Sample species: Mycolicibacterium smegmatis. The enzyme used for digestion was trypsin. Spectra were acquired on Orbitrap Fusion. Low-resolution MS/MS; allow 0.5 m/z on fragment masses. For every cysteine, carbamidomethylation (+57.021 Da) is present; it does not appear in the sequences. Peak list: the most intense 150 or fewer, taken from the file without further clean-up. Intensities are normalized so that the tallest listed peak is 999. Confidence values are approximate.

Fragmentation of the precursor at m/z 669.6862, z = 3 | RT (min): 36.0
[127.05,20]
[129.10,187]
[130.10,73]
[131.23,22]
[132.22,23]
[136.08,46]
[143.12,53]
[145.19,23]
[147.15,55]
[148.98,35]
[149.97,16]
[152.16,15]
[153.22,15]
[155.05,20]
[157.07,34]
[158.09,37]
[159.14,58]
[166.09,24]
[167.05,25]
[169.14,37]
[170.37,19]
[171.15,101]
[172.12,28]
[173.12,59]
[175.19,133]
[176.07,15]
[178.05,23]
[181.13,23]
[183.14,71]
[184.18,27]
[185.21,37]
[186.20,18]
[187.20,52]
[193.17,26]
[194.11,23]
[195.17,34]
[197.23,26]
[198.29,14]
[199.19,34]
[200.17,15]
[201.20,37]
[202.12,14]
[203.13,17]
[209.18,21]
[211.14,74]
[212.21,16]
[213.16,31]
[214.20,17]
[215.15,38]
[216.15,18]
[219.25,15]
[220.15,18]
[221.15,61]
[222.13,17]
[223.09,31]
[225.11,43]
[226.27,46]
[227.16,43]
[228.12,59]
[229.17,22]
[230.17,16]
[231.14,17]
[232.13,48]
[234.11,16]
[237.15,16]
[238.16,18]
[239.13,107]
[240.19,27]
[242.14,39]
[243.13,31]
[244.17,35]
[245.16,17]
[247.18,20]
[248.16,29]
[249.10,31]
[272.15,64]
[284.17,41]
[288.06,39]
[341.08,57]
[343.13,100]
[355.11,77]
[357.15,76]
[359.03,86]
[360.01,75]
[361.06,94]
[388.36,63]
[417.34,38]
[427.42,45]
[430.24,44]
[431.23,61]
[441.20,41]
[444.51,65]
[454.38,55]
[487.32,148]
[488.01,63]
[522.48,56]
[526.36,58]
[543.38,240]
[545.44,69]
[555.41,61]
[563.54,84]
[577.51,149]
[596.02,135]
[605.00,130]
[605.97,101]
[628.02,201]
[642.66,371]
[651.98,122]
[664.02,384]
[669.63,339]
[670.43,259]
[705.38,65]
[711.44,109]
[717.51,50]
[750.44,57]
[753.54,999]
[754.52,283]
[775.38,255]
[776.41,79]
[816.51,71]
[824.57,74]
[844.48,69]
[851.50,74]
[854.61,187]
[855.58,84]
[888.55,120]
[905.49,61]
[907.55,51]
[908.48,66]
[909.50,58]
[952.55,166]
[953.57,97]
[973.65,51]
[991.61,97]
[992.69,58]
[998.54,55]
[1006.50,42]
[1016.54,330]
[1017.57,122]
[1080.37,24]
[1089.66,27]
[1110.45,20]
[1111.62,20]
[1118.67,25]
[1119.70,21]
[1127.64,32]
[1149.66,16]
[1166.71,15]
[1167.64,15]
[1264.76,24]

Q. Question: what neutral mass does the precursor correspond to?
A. Computed: 2006.037 Da. Method: (m/z − 1.00728) × 3.

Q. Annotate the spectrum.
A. 175.19 [y1], 211.14 [b2-NH3], 228.12 [b2], 232.13 [y2], 487.32 [y9-H2O++ or b4-NH3], 526.36 [y5-NH3], 543.38 [y5], 577.51 [b10++], 628.02 [b11++], 664.02 [precursor-H2O+++], 753.54 [y7], 754.52 [y7 M+1], 775.38 [b7], 776.41 [b7 M+1], 854.61 [y8], 855.58 [y8 M+1], 888.55 [b8 or b16++], 991.61 [y9], 992.69 [y9 M+1], 1016.54 [b9], 1017.57 [b9 M+1]

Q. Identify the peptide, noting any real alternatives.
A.
1) AREM(+15.99)AAEIQHTPLPLTGR [99%]

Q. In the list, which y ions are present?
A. y1, y2, y5, y7, y8 and y9.

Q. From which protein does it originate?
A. Non-ribosomal peptide synthetase (mps1, Q3L892), residues 99 to 116; number of other genes with the same peptide: 1.

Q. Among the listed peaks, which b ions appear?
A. b2, b7, b9, b10 and b11.